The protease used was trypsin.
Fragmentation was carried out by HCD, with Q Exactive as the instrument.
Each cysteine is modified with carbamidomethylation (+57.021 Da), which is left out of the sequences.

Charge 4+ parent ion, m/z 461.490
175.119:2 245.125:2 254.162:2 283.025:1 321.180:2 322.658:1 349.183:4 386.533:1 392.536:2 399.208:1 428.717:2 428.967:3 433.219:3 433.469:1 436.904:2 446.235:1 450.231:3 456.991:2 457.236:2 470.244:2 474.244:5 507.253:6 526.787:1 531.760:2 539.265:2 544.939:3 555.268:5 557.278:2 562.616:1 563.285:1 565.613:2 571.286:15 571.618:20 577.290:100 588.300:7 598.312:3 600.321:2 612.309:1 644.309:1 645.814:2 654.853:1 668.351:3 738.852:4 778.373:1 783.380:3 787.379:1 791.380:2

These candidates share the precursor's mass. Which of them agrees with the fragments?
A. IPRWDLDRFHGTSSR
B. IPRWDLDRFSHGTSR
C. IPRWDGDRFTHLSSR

A, sequence IPRWDLDRFHGTSSR. b and y ions that find a matching peak: 19 for A, 16 for B and 9 for C.

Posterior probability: 99%
Fragment annotation: 175.119 = y1, 245.125 = y2-NH3, 254.162 = internal PR, 322.658 = y6²⁺, 349.183 = y3, 392.536 = y10³⁺, 433.219 = y14⁴⁺, 433.469 = y14⁴⁺ 13C, 446.235 = b10³⁺, 450.231 = y4, 456.991 = precursor-H2O⁴⁺, 457.236 = precursor-NH3⁴⁺, 474.244 = y8²⁺, 507.253 = y5, 526.787 = b8²⁺, 531.760 = y9²⁺, 544.939 = y13³⁺, 555.268 = internal PRWD, 577.290 = y14³⁺, 588.300 = y10²⁺, 600.321 = b9²⁺, 644.309 = y6, 645.814 = y11²⁺, 668.351 = b5, 738.852 = y12²⁺, 783.380 = internal PRWDLD, 791.380 = y7